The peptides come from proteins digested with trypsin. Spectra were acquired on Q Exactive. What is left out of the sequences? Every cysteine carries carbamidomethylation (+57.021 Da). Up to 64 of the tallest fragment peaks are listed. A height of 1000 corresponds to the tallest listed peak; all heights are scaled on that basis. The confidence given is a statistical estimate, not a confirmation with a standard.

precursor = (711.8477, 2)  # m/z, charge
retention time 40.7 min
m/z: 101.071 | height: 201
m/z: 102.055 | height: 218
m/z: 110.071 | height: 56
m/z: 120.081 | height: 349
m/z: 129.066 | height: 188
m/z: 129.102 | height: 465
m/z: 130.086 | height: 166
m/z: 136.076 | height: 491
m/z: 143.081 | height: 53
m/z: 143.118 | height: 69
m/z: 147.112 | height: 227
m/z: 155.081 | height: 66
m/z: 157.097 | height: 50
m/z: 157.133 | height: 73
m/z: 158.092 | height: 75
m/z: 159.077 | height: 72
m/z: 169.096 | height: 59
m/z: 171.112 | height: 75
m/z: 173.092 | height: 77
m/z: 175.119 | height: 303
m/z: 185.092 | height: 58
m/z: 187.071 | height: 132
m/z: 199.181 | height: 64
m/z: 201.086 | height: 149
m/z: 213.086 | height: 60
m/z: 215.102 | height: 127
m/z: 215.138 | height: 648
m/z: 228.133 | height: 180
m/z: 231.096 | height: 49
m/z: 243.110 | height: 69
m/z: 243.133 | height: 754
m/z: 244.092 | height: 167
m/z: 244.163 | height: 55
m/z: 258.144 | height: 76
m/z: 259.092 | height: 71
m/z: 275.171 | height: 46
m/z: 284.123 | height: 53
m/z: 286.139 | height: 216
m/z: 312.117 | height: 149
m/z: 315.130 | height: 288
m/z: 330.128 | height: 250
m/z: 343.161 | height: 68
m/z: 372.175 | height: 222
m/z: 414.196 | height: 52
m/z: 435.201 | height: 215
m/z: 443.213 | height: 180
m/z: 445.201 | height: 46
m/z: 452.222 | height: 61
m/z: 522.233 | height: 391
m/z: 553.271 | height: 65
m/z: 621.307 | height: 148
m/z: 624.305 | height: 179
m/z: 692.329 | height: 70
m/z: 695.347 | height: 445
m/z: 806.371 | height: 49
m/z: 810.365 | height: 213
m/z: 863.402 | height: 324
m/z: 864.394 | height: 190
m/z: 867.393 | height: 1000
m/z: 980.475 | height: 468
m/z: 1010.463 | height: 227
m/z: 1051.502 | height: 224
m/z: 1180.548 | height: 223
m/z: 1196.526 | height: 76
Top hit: IEEALGDAATYGGR
Estimated probability: 99%
Theoretical neutral mass: 1421.6787 Da; Error: +1.5 ppm; Explained intensity: 65%; Bonds covered: 10 of 13; Observed mass: 1421.681 Da; Order not shown by the fragments: I1-E2, Y11-G13
Fragment ions:
175.12	y1
452.22	y4
553.27	y5
624.31	y6
695.35	y7
810.37	y8
867.39	y9
980.48	y10
1051.50	y11
1180.55	y12
243.13	b2
372.18	b3
443.21	b4
158.09	y1-17
435.20	y4-17
215.14	a2
143.08	int AA
143.12	int LG-28
155.08	int AT-18
159.08	int DA-28
171.11	int LG
173.09	int AT
187.07	int DA
201.09	int EA
231.10	int EE-28
244.09	int GDA
259.09	int EE
286.14	int LGD
312.12	int EEA-18
315.13	int GDAA
330.13	int EEA
102.06	imm(E)
136.08	imm(Y)